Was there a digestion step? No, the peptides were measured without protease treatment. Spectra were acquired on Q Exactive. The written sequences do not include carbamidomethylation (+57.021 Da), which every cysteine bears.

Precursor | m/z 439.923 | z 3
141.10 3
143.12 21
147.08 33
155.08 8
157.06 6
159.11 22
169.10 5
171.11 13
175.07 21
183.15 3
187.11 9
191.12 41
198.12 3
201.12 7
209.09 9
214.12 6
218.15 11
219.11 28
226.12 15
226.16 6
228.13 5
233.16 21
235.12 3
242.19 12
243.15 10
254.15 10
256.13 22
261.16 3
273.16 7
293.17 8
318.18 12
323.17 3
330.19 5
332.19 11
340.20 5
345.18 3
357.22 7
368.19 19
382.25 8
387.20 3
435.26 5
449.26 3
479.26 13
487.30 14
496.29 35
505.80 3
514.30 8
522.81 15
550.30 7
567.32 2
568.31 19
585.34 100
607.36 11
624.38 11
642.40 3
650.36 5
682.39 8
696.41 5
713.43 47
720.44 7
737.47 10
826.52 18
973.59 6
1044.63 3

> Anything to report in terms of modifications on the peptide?
No, there is none to report.

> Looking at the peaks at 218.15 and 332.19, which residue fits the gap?
Taking the difference yields 114.04, in agreement with asparagine (N), residue mass 114.04.

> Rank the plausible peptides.
SSVAFIKPGVNKA
Estimated confidence: 99%

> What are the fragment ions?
{"internal VA-CO": 143.12, "a2": 147.08, "internal PG": 155.08, "b2-H2O": 157.06, "internal SV-CO": 159.11, "internal SV-H2O": 169.10, "internal VA": 171.11, "b2": 175.07, "internal SV": 187.11, "internal AF-CO": 191.12, "y2-NH3": 201.12, "internal VN": 214.12, "y2": 218.15, "internal AF": 219.11, "internal KP": 226.16, "internal FI-CO": 233.16, "internal IK": 242.19, "internal NK": 243.15, "internal PGV": 254.15, "b3-H2O": 256.13, "internal FI": 261.16, "y6²⁺": 293.17, "internal VAF": 318.18, "y3": 332.19, "b4": 345.18, "y7²⁺": 357.22, "internal PGVN": 368.19, "internal KPGV": 382.25, "y9²⁺": 487.30, "internal PGVNK": 496.29, "y10-NH3²⁺": 514.30, "y10²⁺": 522.81, "y6-NH3": 568.31, "y6": 585.34, "y12-NH3²⁺": 607.36, "y7-NH3": 696.41, "y7": 713.43, "y8": 826.52, "y9": 973.59, "y10": 1044.63}

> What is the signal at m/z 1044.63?
Assignment for m/z 1044.63: y10, i.e. the last 10 residues (AFIKPGVNKA), charge 1+.

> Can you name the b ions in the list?
b2 and b4.

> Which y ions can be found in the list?
y2, y3, y6, y7, y8, y9 and y10.

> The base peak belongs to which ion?
Ion y6 is the peak at m/z 585.34: the last 6 residues (PGVNKA), charge 1+.